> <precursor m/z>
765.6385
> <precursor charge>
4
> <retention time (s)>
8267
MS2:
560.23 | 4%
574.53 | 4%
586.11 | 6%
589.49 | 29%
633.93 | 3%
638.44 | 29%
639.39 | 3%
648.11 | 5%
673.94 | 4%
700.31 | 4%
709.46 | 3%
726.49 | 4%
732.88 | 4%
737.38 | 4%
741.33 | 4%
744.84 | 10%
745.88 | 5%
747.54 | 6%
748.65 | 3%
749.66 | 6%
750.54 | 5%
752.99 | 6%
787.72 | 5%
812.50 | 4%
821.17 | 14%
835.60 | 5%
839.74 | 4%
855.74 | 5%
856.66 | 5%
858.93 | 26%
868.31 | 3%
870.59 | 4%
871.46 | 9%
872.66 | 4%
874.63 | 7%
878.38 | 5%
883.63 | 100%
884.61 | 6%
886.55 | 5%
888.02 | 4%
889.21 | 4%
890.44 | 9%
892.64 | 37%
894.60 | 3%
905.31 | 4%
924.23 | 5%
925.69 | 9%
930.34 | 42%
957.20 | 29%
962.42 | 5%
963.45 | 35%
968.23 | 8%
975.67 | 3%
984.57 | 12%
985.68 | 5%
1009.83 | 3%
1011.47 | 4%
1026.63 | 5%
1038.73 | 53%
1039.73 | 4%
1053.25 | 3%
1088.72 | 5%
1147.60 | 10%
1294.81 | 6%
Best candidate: TALLKDNDIYFPEELKSAEDQLFTMK (probable)
Modified residues: none
Chemical formula: C138H215N31O45S
Matched intensity: 50%
Bonds covered: 7 of 25
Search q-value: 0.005
Protein match: Poly(ribitol-phosphate) beta-N-acetylglucosaminyltransferase TarS (tarS, A0A0H3JPC6)
Interpreted peaks:
* 589.49 = y15^3
* 638.44 = y16^3
* 871.46 = b8
* 872.66 = b8+i
* 883.63 = y15^2
* 925.69 = y23^3
* 957.20 = y16^2
* 963.45 = y24^3
* 984.57 = b9
* 985.68 = b9+i
* 1011.47 = y8
* 1038.73 = y17^2
* 1147.60 = b10
* 1294.81 = b11

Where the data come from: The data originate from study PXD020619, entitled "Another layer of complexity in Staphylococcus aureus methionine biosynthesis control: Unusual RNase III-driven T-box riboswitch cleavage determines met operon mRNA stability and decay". Species: Staphylococcus aureus subsp. aureus str. Newman. Proteolysis: trypsin. For these spectra the fragmentation method was CID. Expect fragment mass errors of up to 0.5 m/z.